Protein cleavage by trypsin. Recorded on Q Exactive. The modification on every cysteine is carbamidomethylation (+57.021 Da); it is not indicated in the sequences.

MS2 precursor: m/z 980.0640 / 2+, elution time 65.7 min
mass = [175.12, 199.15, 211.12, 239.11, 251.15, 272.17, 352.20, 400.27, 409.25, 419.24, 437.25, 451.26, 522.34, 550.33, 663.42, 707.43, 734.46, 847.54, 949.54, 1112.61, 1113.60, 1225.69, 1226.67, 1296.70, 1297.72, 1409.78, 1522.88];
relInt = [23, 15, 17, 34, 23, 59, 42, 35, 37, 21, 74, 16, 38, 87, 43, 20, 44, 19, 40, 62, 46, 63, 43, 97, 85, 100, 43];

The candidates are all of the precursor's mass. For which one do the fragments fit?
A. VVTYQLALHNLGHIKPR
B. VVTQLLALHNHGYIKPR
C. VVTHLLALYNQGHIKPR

Answer: C

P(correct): 0.99
Labelled peaks: y1 at 175.12, y2 at 272.17, y3 at 400.27, y6 at 707.43, y8 at 949.54, y9 at 1112.61, y10 at 1225.69, y11 at 1296.70, y12 at 1409.78, y13 at 1522.88, b2 at 199.15, b4 at 437.25, b5 at 550.33, b6 at 663.42, b7 at 734.46, b8 at 847.54, b4-18 at 419.24, a4 at 409.25, a5 at 522.34, int. TH-28 at 211.12, int. TH at 239.11, int. HL at 251.15, int. THL at 352.20, int. VTHL at 451.26